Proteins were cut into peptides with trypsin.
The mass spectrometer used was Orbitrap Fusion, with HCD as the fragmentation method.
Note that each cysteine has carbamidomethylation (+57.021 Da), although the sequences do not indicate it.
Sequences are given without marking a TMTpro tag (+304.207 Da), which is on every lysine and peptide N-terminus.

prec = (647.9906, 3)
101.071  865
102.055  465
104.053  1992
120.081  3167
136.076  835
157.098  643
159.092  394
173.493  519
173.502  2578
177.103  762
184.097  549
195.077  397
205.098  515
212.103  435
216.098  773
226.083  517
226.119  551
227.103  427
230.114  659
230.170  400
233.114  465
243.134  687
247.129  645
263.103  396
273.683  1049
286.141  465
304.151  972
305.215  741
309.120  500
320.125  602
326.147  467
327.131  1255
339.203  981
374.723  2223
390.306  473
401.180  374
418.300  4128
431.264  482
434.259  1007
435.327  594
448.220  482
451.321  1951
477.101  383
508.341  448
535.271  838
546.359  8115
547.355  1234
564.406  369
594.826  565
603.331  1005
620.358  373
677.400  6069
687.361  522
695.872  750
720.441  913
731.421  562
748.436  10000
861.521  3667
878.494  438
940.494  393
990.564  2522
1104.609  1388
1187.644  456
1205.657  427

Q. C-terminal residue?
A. It is aspartate (D).

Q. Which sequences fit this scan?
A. LQMAIENTQGFDGVD - 99%

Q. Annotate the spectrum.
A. y2 at 233.114, b1 at 418.300, b2 at 546.359, b3 at 677.400, b4 at 748.436, b5 at 861.521, b6 at 990.564, b7 at 1104.609, b8 at 1205.657, b8-H2O at 1187.644, a1 at 390.306, a4 at 720.441, internal GV at 157.098, internal GF-CO at 177.103, internal GF at 205.098, internal TQ-H2O at 212.103, internal NT at 216.098, internal TQ at 230.114, internal IE at 243.134, internal FD at 263.103, internal GFD at 320.125, internal NTQG at 401.180, immonium Q at 101.071, immonium E at 102.055, immonium M at 104.053, immonium F at 120.081, whole tag at 305.215